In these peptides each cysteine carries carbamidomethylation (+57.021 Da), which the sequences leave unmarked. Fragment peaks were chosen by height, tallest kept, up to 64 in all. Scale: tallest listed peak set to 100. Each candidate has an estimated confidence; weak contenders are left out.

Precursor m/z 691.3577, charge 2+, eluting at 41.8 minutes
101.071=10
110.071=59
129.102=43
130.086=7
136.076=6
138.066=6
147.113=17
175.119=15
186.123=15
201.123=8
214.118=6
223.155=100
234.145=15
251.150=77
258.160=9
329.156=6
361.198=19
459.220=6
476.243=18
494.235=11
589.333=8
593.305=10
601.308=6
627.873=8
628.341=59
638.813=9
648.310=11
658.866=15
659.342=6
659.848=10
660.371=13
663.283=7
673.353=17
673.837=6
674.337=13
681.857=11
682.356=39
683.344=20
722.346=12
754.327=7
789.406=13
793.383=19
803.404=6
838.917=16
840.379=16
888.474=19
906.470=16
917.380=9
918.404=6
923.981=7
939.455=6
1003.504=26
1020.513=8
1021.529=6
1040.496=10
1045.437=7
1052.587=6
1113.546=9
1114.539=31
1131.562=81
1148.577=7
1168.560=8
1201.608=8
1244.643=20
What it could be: {"HIQDVEALNQSK": "near certain, 99%"}
PTMs: none | Precursor error: +0.8 ppm | Bond coverage: 11 of 11 | Neutral mass: 1380.701 Da
Fragment ions: a2+ (223.16), y10+ (1131.56), b2+ (251.15), imm H (110.07), y1-H2O+ (129.10), precursor-H2O++ (682.36), y10-NH3+ (1114.54), y9+ (1003.50), y11+ (1244.64), b7+ (793.38), y8+ (888.47), b3-H2O+ (361.20), y4+ (476.24), y1+ (147.11), b8+ (906.47), y2+ (234.15), y7+ (789.41), y6+ (660.37), b6+ (722.35), b4+ (494.24), b5+ (593.31), imm Q (101.07), y10-H2O+ (1113.55), y5+ (589.33), b9+ (1020.51), b10+ (1148.58), y1-NH3+ (130.09), y4-NH3+ (459.22)
Looks chimeric with: NVQTVSYETQGR (2+, m/z 691.34): y1+ (175.12), b2+ (214.12), y7+ (840.38), y8+ (939.46), y9+ (1040.50), y10+ (1168.56)

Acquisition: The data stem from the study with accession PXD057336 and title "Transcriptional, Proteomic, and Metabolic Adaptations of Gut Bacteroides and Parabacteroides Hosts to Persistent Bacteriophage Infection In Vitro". Proteins were subjected to digestion with trypsin. Data were collected with HCD fragmentation on Orbitrap Exploris 480.